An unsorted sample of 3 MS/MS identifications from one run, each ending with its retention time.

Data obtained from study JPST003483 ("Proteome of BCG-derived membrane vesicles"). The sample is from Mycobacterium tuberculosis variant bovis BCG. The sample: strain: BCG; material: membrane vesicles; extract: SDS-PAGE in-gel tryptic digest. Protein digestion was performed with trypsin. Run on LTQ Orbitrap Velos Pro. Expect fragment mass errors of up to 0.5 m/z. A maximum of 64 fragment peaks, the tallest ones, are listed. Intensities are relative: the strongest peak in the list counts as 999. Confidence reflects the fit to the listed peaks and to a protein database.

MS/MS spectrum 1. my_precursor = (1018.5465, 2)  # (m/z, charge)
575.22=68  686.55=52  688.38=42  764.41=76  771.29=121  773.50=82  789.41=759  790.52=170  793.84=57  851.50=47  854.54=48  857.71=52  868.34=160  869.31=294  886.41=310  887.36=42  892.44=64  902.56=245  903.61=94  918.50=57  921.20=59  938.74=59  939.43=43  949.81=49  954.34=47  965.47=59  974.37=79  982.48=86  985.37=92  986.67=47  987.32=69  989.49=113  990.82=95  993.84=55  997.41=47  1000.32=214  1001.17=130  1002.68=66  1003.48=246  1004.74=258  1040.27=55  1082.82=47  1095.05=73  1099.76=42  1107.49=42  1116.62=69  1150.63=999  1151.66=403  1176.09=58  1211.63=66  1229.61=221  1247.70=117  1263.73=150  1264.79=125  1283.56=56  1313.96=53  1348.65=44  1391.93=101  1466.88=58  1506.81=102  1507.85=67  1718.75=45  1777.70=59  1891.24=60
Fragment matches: 575.22 y5; 688.38 y6 +L; 789.41 y7 +T; 902.56 y8 +I; 1003.48 y9 +T; 1150.63 y10 +F; 1263.73 y11 +I; 1391.93 y12 +Q; 1506.81 y13 +D; 918.50 y16^2 +VTE; 773.50 b7; 886.41 b8 +I; 1247.70 b11 +FTI; 1348.65 b12 +T; 868.34 b8-H2O; 1116.62 b10-H2O; 1229.61 b11-H2O; 869.31 b8-NH3 or y15^2; 790.52 y7 13C; 887.36 b8 13C; 903.61 y8 13C; 1151.66 y10 13C; 1264.79 y11 13C; 1507.85 y13 13C
Proposed peptides:
1. SLVTEDQIFTITLDEALK, 99%
tR = 42.6 min

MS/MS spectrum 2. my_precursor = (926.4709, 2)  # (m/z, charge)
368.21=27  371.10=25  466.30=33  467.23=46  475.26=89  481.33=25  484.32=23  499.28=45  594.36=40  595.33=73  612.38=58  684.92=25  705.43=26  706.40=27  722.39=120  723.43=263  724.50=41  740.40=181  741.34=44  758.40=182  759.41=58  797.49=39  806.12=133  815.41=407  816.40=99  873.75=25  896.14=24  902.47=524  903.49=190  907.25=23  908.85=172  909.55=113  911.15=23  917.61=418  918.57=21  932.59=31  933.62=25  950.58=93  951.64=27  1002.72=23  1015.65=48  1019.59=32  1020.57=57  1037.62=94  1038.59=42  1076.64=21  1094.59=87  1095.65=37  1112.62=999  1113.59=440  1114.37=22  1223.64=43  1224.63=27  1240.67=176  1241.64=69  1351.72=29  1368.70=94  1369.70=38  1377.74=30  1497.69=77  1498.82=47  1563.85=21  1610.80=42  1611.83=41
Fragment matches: 475.26 y3 +WNR; 758.40 y6 +PGE; 815.41 y7 +G; 902.47 y8 +S; 1015.65 y9 +I; 1112.62 y10 +P; 1240.67 y11 +Q; 1368.70 y12 +Q; 684.92 y12^2; 1497.69 y13 +E; 1610.80 y14 +L; 806.12 y14^2; 484.32 b4; 612.38 b5 +Q; 740.40 b6 +Q; 950.58 b8 +PI; 1037.62 b9 +S; 1094.59 b10 +G; 1377.74 b13 +PGE; 1563.85 b14 +W; 1223.64 y11-NH3; 1351.72 y12-NH3; 466.30 b4-H2O; 467.23 b4-NH3; 594.36 b5-H2O; 595.33 b5-NH3; 722.39 b6-H2O; 723.43 b6-NH3; 932.59 b8-H2O; 1019.59 b9-H2O; 1020.57 b9-NH3; 1076.64 b10-H2O; 917.61 parent-H2O^2; 724.50 b6-NH3 13C; 759.41 y6 13C; 816.40 y7 13C; 903.49 y8 13C; 951.64 b8 13C; 1038.59 b9 13C; 1113.59 y10 13C; 1224.63 y11-NH3 13C; 1241.64 y11 13C; 1369.70 y12 13C; 1498.82 y13 13C; 1611.83 y14 13C
Proposed peptides:
1. QILEQQPISGPGEWNR, 99%
tR = 29.7 min

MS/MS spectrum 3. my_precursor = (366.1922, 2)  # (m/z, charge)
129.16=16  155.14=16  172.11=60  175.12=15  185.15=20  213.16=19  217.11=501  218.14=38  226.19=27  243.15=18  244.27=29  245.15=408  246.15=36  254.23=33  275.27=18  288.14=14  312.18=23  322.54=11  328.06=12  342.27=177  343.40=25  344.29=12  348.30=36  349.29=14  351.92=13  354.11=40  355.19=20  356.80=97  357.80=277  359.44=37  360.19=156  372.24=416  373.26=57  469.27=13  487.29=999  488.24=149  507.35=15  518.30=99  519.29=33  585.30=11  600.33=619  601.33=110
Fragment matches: 218.14 y2 +AK; 372.24 y4 +PG; 487.29 y5 +D; 244.27 y5^2; 600.33 y6 +L; 245.15 b2 +ML; 360.19 b3 +D; 342.27 b3-H2O; 217.11 a2; 373.26 y4 13C; 488.24 y5 13C; 601.33 y6 13C
Proposed peptides:
1. MLDPGAK, 99%
tR = 19.8 min